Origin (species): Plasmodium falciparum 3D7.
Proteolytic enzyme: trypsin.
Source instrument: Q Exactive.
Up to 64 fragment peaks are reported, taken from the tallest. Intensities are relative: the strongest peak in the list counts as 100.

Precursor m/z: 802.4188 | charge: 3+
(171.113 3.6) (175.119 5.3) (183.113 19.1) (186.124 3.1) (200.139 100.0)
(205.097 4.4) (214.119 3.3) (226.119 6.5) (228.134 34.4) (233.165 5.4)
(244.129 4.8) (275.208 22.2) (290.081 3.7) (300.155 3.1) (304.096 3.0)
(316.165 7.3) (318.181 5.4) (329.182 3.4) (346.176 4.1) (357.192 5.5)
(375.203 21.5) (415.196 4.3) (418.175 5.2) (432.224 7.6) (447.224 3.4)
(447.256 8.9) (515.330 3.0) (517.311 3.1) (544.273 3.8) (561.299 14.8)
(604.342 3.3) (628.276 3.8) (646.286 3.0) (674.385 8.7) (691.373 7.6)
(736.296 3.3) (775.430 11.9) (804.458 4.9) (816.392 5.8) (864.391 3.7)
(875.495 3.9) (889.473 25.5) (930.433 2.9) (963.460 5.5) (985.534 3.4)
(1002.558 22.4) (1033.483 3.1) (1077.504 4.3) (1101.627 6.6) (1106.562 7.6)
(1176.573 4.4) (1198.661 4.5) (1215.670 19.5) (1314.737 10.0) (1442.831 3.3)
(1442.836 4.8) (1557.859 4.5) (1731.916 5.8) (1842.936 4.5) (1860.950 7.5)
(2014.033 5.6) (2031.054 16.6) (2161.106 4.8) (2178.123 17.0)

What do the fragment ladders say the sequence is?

The neutral mass of the precursor (m/z 802.4188, 3+) is 2404.235 Da.

We read the y series from the C-terminus, starting from water plus a proton (19.018):
y2 275.208: +256.190 = perhaps K + K
y4 447.256: +172.048 = a gap (could be D + G, in either order)
y5 561.299: +114.043 = N
y6 674.385: +113.086 = L/I
y7 775.430: +101.045 = T
y8 889.473: +114.043 = N
y9 1002.558: +113.085 = L/I
y10 1101.627: +99.069 = V
y11 1215.670: +114.043 = N
y12 1314.737: +99.067 = V
y13 1442.831: +128.094 = K
y14 1557.859: +115.028 = D
y ion 1731.916: +174.057 = perhaps S + S
y ion 1860.950: +129.034 = E
y ion 2031.054: +170.104 = a gap (could be A + V, or G + L/I, in either order)
y ion 2178.123: +147.069 = F
Last y ion to MH+: 227.12 = a gap (could be A + R, or L/I + N, or Q + V, in either order)

The b series goes from the N-terminus, and its starting value is a proton (1.007):
b2 228.134: +227.127 = a gap (could be A + R, or L/I + N, or Q + V, in either order)
b3 375.203: +147.069 = F
b4 432.224: +57.021 = G

b 432.224 plus y 1860.950 differs from the neutral mass plus two protons by 113.08 = L/I

Sequence with mass gaps: [gap 227.127]FGLE[gap 174.057]DKVNVLNTLN[gap 172.048][gap 256.190]. Read L as L or I.

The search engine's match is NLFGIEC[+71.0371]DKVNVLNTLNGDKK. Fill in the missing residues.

Gap 227.127 -> NL (227.127)
Gap 174.057 -> C[+71.0371] (174.046)
Gap 172.048 -> GD (172.048)
Gap 256.190 -> KK (256.190)
Its calculated mass is 2404.242 Da, and the precursor gives 2404.235.

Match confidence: 85%
Peak assignments: 200.139 a2 | 228.134 b2 | 889.473 y8 | 1002.558 y9 | 275.208 y2 | 375.203 b3 | 1215.670 y11 | 2178.123 y19 | 2031.054 y18 | 561.299 y5 | 775.430 y7 | 1314.737 y12 | 447.256 y4 | 674.385 y6 | 432.224 b4 | 1860.950 y16 | 1101.627 y10 | 1731.916 y15 | 2014.033 y18-NH3 | 357.192 b3-H2O | 318.181 LFG internal | 418.175 C[+71.0371]DK internal | 2161.106 y19-NH3 | 244.129 DK internal | 1842.936 y16-H2O | 1557.859 y14 | 205.097 FG internal | 415.196 b4-NH3 | 544.273 y5-NH3 | 290.081 C[+71.0371]D internal | 171.113 GI internal | 447.224 FGIE internal | 985.534 y9-NH3 | 329.182 y6-NH3²⁺ | 214.119 VN internal | 1442.831 y13 | 186.124 VN-CO internal | 300.155 GIE internal | 304.096 EC[+71.0371] internal